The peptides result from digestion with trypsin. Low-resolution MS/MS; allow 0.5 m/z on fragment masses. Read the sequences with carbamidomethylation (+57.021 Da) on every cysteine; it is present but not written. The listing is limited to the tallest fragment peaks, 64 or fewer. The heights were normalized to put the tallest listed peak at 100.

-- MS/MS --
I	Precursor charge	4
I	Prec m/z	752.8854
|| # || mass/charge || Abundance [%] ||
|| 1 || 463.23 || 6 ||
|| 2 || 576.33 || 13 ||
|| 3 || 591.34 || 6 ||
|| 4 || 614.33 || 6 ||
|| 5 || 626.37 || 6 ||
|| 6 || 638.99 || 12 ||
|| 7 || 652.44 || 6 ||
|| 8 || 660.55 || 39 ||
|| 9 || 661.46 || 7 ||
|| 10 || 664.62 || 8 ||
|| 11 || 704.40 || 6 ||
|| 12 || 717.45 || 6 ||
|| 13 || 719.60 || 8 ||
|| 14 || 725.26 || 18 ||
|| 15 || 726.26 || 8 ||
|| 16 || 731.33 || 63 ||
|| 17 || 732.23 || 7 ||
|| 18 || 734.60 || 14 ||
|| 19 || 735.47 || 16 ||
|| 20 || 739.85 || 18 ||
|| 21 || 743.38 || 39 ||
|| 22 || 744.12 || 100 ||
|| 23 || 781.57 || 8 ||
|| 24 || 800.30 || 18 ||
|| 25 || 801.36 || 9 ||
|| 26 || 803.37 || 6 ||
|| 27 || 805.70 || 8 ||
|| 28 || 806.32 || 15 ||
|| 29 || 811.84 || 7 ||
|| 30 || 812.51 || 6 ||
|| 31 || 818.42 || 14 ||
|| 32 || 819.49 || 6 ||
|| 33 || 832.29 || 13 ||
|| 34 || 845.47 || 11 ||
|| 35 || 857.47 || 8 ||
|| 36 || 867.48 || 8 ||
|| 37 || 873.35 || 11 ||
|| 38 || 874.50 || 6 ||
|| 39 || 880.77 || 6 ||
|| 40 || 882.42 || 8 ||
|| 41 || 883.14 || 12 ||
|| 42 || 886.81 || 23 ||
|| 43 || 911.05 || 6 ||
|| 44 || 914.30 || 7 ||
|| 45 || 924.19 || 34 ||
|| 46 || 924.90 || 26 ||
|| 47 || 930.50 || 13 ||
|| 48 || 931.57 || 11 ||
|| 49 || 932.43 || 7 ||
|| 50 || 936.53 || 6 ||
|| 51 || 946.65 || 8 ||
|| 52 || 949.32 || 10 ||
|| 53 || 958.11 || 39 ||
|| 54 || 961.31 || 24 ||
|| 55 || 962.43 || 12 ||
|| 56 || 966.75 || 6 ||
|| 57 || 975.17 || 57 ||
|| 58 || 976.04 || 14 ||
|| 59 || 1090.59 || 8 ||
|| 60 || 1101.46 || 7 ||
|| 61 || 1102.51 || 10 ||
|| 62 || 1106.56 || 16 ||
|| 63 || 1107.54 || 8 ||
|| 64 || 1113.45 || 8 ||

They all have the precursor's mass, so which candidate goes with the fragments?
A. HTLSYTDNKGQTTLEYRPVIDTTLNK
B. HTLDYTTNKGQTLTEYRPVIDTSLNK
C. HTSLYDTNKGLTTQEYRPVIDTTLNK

Candidate A: HTLSYTDNKGQTTLEYRPVIDTTLNK.

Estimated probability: 0.99
Annotation: y5 at 576.33 | y11++ at 660.55 | y19+++ at 731.33 | y13++ at 781.57 | b7-H2O at 800.30 | b7-H2O 13C at 801.36 | b7 at 818.42 | b7 13C at 819.49 | y14++ at 832.29 | b15++ or b22+++ at 845.47 | y15++ at 882.42 | y24+++ at 924.19 | y16++ at 946.65 | y25+++ at 958.11 | y17++ at 975.17